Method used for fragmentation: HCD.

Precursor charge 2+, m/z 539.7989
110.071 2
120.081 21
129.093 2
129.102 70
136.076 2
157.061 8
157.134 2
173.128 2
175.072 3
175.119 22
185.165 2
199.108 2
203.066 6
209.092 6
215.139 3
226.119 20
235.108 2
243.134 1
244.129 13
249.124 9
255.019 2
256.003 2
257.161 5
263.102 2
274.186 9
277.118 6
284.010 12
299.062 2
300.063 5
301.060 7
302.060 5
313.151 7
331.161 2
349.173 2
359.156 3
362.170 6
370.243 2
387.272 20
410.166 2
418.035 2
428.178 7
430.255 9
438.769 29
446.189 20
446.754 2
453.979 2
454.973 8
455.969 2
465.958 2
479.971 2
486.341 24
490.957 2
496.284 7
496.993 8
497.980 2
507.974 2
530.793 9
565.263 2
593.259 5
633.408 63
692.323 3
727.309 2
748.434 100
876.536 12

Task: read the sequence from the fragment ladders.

Precursor m/z 539.7989, charge 2+, neutral mass 1077.583 Da.

Starting from water plus a proton (19.018), the y series reads from the C-terminus:
y1 175.119: +156.101 = R
y2 274.186: +99.067 = V
y3 387.272: +113.086 = L/I
y4 486.341: +99.069 = V
y5 633.408: +147.067 = F
y6 748.434: +115.026 = D
y7 876.536: +128.102 = K
What is left from the last y ion to MH+: 202.05 = a gap, perhaps D + S

b series, read from the N-terminus, beginning at a proton (1.007):
b2 203.066: +202.059 = a gap, perhaps A + M, or D + S
b3 331.161: +128.095 = K
b4 446.189: +115.028 = D
b5 593.259: +147.070 = F
b6 692.323: +99.064 = V
Delta mass, final b ion to full peptide (MH+ minus water): 368.26 = a gap that this step does not resolve

Partial sequence: [202.059]KDFVLVR. Read L as L or I.

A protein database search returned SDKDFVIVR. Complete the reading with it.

202.059 = SD (calculated 202.059)
The peptide's calculated mass is 1077.582 Da.

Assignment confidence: almost certain, 99%
Assignments: [(120.081, "Imm-F"), (175.072, "a2"), (175.119, "y1"), (203.066, "b2"), (235.108, "DF-28 internal"), (244.129, "DK internal"), (257.161, "y2-17"), (263.102, "DF internal"), (274.186, "y2"), (313.151, "b3-18"), (331.161, "b3"), (359.156, "DKD internal"), (362.170, "DFV internal"), (370.243, "y3-17"), (387.272, "y3"), (428.178, "b4-18"), (430.255, "y7-17^2+"), (438.769, "y7^2+"), (446.189, "b4"), (486.341, "y4"), (496.284, "y8^2+"), (530.793, "p-18^2+"), (565.263, "a5"), (593.259, "b5"), (633.408, "y5"), (692.323, "b6"), (748.434, "y6"), (876.536, "y7")]